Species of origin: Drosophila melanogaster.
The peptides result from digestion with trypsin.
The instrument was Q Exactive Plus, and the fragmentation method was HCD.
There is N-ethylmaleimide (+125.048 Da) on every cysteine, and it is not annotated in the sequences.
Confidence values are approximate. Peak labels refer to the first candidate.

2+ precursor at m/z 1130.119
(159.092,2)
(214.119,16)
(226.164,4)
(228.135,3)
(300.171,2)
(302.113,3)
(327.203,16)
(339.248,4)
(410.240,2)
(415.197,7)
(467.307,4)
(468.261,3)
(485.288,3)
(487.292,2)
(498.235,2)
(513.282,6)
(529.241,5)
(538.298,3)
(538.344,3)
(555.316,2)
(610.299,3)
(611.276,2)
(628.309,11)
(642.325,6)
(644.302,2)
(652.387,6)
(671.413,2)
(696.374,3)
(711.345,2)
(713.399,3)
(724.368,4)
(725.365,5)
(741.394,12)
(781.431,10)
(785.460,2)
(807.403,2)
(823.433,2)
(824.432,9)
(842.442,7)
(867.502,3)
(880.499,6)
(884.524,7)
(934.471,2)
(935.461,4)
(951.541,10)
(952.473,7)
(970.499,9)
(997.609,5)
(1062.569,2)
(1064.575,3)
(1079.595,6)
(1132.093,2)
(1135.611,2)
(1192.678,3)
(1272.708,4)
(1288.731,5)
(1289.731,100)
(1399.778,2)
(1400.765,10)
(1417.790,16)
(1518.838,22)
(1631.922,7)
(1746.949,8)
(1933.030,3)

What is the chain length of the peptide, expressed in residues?
20 residues long.

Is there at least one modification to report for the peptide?
Yes, record a heavy SILAC label on K20.

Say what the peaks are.
mz,ion
226.16,y2
339.25,y3
467.31,y4
538.34,y5
652.39,y6
781.43,y7
880.50,y8
951.54,y9
1079.60,y10
1192.68,y11
1289.73,y12
1417.79,y13
1518.84,y14
1631.92,y15
1746.95,y16
1933.03,y17
214.12,b2
327.20,b3
513.28,b4
628.31,b5
741.39,b6
842.44,b7
970.50,b8
1062.57,y10-NH3
1272.71,y12-NH3
1399.78,y13-H2O
1400.77,y13-NH3
610.30,b5-H2O
724.37,b6-NH3
824.43,b7-H2O
485.29,a4
713.40,a6
228.14,int. NI
300.17,int. IW
302.11,int. WD
410.24,int. PLQA
415.20,int. IWD
529.24,int. NIWD
159.09,imm W

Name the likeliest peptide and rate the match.
VNIWDLTQPLQAVENAQLAK[Label:13C(6)15N(2)]
Confidence in the match: 99%